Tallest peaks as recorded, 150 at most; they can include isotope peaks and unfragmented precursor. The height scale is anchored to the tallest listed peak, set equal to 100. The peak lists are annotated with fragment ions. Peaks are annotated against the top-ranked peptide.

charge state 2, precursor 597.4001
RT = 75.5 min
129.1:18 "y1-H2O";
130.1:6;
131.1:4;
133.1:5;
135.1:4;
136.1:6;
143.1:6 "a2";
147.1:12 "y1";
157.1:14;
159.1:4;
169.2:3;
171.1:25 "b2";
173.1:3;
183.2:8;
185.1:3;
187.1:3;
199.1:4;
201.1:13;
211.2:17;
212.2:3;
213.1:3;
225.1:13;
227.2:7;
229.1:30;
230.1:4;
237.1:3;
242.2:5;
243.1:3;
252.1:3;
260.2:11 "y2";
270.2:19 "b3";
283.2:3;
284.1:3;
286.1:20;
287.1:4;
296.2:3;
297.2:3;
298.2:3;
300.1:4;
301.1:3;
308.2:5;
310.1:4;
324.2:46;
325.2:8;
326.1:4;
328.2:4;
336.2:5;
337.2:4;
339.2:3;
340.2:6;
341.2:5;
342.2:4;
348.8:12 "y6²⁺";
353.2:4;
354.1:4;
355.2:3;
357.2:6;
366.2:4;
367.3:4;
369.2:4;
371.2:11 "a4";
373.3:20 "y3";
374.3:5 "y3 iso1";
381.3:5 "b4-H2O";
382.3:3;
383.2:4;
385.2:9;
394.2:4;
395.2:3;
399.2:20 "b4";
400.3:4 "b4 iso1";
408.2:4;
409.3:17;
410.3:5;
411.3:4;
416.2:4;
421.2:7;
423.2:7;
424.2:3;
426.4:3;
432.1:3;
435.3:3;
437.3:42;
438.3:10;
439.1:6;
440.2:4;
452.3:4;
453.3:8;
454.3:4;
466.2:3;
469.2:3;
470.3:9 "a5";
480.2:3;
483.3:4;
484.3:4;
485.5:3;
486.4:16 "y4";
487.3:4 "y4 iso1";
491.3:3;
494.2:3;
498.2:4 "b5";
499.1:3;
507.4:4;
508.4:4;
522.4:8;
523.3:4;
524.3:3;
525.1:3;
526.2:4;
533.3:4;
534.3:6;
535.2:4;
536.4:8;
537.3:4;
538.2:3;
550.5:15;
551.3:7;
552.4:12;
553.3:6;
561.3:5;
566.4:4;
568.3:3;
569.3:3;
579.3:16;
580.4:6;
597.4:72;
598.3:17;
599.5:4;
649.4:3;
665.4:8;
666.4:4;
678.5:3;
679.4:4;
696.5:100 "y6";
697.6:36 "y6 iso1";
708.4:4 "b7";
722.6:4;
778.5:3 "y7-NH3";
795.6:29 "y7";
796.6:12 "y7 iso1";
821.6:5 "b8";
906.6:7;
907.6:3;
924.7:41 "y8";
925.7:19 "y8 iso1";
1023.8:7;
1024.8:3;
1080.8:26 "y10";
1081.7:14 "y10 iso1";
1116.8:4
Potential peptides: {"LGVEVPLLLLK": "secure"}
Modifications: none | Chemical formula: C58H104N12O14 | Explained intensity: 38% | Backbone bonds with an ion: 9 of 10 | Organism: Trypanosoma brucei | Observed mass: 1192.786 Da

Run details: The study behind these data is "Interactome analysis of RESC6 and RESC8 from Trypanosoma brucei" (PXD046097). The sample analysed here came from Trypanosoma brucei. Recorded for this sample: strain: procyclic form 29-13; material: mitochondrial extract; extract: streptavidin pulldown of biotinylated proteins; genotype: RESC6-TurboID, RESC14 RNAi. Digestion protease: trypsin. Fragmentation: HCD; instrument: Orbitrap Fusion Lumos. MS2 resolution: low (0.5 m/z tolerance).